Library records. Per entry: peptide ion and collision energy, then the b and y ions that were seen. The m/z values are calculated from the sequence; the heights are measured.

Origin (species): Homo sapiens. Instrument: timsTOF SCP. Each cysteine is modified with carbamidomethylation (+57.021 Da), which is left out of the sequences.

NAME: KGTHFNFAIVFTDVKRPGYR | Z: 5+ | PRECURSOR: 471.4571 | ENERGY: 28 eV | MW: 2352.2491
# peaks
343.174 | 54 [b6^2]
388.730 | 42 [y6^2]
395.204 | 60 [y3]
424.230 | 58 [b4]
438.264 | 100 [y7^2]
452.227 | 63 [b8^2]
492.257 | 40 [y4]
495.778 | 88 [y8^2]
508.769 | 38 [b9^2]
546.301 | 51 [y9^2]
571.299 | 45 [b5]
619.836 | 75 [y10^2]
669.370 | 28 [y11^2]
685.342 | 47 [b6]
832.410 | 33 [b7]
903.447 | 22 [b8]
1016.531 | 31 [b9]

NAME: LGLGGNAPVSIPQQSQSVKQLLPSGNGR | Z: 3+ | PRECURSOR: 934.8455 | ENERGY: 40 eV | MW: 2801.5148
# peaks
284.197 | 55 [b3]
346.183 | 57 [y3]
398.240 | 47 [b5]
403.205 | 37 [y4]
512.283 | 65 [b6]
535.309 | 70 [y10^2]
583.320 | 77 [b7]
587.290 | 100 [y6]
628.359 | 44 [y12^2]
680.373 | 45 [b8]
700.374 | 84 [y7]
735.905 | 75 [y14^2]
779.441 | 43 [b9]
813.458 | 48 [y8]
866.473 | 9 [b10]
912.490 | 95 [y17^2]
941.516 | 11 [y9]
979.557 | 62 [b11]
1012.548 | 49 [y19^2]
1062.082 | 38 [y20^2]
1069.611 | 22 [y10]
1110.608 | 32 [y21^2]
1146.127 | 44 [y22^2]

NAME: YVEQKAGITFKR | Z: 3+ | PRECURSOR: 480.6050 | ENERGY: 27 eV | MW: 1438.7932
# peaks
361.221 | 52 [y6^2]
392.182 | 20 [b3]
396.740 | 49 [y7^2]
450.282 | 35 [y3]
460.787 | 51 [y8^2]
551.330 | 100 [y4]
589.338 | 35 [y10^2]
633.348 | 52 [b11^2]
638.872 | 73 [y11^2]
648.335 | 6 [b5]
664.414 | 38 [y5]
719.372 | 25 [b6]
721.436 | 70 [y6]
776.394 | 14 [b7]
792.473 | 52 [y7]
920.568 | 30 [y8]

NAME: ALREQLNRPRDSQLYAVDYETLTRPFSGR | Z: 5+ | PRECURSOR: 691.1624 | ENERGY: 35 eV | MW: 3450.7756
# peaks
341.230 | 47 [b3]
356.211 | 41 [b6^2]
360.201 | 100 [y6^2]
467.267 | 68 [y8^2]
470.272 | 55 [b4]
517.791 | 61 [y9^2]
563.294 | 98 [y5]
598.331 | 78 [b5]
617.860 | 62 [b10^2]
663.844 | 100 [y11^2]
675.373 | 68 [b11^2]
711.415 | 35 [b6]
719.395 | 36 [y6]
721.357 | 69 [y12^2]
770.891 | 85 [y13^2]
806.410 | 94 [y14^2]
820.442 | 61 [y7]
825.458 | 39 [b7]
839.461 | 85 [b14^2]
887.942 | 52 [y15^2]
920.992 | 58 [b15^2]
1063.559 | 22 [b18^2]

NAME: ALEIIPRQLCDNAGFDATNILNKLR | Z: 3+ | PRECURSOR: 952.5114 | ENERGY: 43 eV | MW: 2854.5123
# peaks
314.171 | 100 [b3]
416.298 | 26 [y3]
427.255 | 62 [b4]
521.822 | 73 [y9^2]
530.341 | 41 [y4]
540.339 | 9 [b5]
579.336 | 19 [y10^2]
643.425 | 73 [y5]
747.890 | 68 [b13^2]
756.509 | 92 [y6]
773.920 | 30 [y14^2]
776.401 | 36 [b14^2]
870.552 | 54 [y7]
971.600 | 44 [y8]
1042.637 | 44 [y9]
1050.513 | 44 [b19^2]
1158.598 | 38 [y20^2]

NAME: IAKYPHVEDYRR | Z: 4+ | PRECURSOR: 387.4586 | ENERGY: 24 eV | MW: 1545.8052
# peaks
247.645 | 56 [y3^2]
313.223 | 16 [b3]
369.680 | 65 [y5^2]
476.287 | 35 [b4]
487.744 | 61 [y7^2]
494.283 | 20 [y3]
527.272 | 55 [b9^2]
536.270 | 62 [y8^2]
573.340 | 46 [b5]
608.803 | 43 [b10^2]
609.310 | 50 [y4]
617.802 | 100 [y9^2]
717.368 | 42 [y11^2]
738.353 | 39 [y5]
837.421 | 64 [y6]

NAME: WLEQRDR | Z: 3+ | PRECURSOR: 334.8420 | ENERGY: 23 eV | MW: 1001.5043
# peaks
287.656 | 100 [y4^2]
290.146 | 47 [y2]
352.178 | 61 [y5^2]
408.720 | 70 [y6^2]
429.213 | 33 [b3]
446.247 | 57 [y3]
557.272 | 12 [b4]
574.306 | 22 [y4]
703.348 | 38 [y5]

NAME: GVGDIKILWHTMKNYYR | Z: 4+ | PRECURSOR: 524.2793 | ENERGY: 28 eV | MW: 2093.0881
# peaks
338.182 | 97 [y2]
501.246 | 72 [y3]
556.769 | 57 [y8^2]
560.319 | 49 [b10^2]
570.325 | 39 [b6]
615.289 | 84 [y4]
649.809 | 100 [y9^2]
706.351 | 45 [y10^2]
743.383 | 48 [y5]
826.940 | 45 [y12^2]
874.424 | 55 [y6]
975.472 | 22 [y7]

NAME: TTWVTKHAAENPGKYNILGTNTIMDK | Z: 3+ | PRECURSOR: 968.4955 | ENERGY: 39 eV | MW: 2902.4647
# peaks
262.140 | 13 [y2]
361.181 | 70 [y6^2]
389.182 | 49 [b3]
393.180 | 67 [y3]
488.250 | 30 [b4]
553.300 | 62 [y10^2]
589.298 | 62 [b5]
607.312 | 42 [y5]
668.836 | 98 [b12^2]
721.355 | 66 [y6]
761.394 | 12 [b14^2]
822.403 | 81 [y7]
832.937 | 94 [y15^2]
879.424 | 100 [y8]
899.947 | 41 [b16^2]
992.508 | 47 [y9]
1013.031 | 70 [b18^2]

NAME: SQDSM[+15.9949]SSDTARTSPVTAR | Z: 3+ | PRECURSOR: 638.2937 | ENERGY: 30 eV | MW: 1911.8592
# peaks
216.098 | 41 [b2]
246.156 | 10 [y2]
331.125 | 41 [b3]
418.157 | 47 [b4]
479.775 | 25 [y9^2]
530.299 | 66 [y10^2]
543.325 | 34 [y5]
587.812 | 71 [y11^2]
630.357 | 61 [y6]
631.328 | 66 [y12^2]
674.844 | 92 [y13^2]
731.405 | 40 [y7]
748.362 | 81 [y14^2]
791.878 | 53 [y15^2]
849.392 | 100 [y16^2]